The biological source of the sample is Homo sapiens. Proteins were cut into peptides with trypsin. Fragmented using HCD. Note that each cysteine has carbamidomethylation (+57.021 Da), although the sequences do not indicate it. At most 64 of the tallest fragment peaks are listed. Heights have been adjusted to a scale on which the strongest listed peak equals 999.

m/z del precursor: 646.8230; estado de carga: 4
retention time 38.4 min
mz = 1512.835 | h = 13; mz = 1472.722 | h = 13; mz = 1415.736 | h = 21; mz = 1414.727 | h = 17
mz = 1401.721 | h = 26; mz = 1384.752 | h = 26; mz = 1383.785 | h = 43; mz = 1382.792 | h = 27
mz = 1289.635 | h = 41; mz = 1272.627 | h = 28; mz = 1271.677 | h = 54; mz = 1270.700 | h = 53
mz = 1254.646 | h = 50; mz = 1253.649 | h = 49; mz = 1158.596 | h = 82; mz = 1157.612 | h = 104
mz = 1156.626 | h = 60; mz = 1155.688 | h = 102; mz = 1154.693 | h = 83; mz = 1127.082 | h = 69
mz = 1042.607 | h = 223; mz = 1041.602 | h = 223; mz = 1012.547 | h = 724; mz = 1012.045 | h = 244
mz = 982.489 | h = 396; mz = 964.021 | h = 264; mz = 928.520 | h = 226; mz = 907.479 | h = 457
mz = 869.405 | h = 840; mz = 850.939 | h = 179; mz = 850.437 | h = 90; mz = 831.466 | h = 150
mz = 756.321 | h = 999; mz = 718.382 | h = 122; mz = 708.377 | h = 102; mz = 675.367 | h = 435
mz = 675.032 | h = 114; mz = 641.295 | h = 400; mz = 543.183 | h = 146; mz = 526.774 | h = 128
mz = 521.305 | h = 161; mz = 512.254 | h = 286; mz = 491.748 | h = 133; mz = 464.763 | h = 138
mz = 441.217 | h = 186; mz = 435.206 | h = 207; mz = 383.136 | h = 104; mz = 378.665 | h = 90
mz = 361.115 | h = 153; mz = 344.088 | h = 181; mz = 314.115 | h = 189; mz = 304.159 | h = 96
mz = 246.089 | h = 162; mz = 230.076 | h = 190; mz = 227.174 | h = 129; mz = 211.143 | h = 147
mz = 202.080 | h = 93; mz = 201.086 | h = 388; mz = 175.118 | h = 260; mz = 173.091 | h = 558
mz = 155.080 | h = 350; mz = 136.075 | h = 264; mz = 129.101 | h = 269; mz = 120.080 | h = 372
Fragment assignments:
| m/z | ion |
|---|---|
| 175.118 | y1 +R |
| 304.159 | y2 +E |
| 441.217 | y3 +H |
| 512.254 | y4 +A |
| 641.295 | y5 +E |
| 756.321 | y6 +D |
| 378.665 | y6^2 |
| 869.405 | y7 +L |
| 435.206 | y7^2 |
| 982.489 | y8 +I |
| 491.748 | y8^2 |
| 1414.727 | y12 |
| 850.437 | y14^2 +ER |
| 1012.045 | y17^2 +PLL |
| 675.032 | y17^3 |
| 201.086 | b2 +EA |
| 314.115 | b3-H2O |
| 543.183 | b5-H2O |
| 173.091 | a2 |
| 202.080 | internal ND-CO |
| 211.143 | internal PL |
| 227.174 | internal LL |
| 230.076 | internal ND |
| 246.089 | internal MN |
| 361.115 | internal MND |
| 136.075 | Y immonium |
| 675.367 | y17^3 M+1 |
| 850.939 | y14^2 M+1 |
| 1012.547 | y17^2 M+1 |
| 1415.736 | y12 M+1 |
Best candidate: EAMNDPLLERYGVIILDEAHER via the M+1 peak (confidence 0.40); EAMNDPLLER[Deamidated]YGVIILDEAHER (confidence 0.15); EAMN[Deamidated]DPLLERYGVIILDEAHER (confidence 0.05); none of these (confidence 0.40)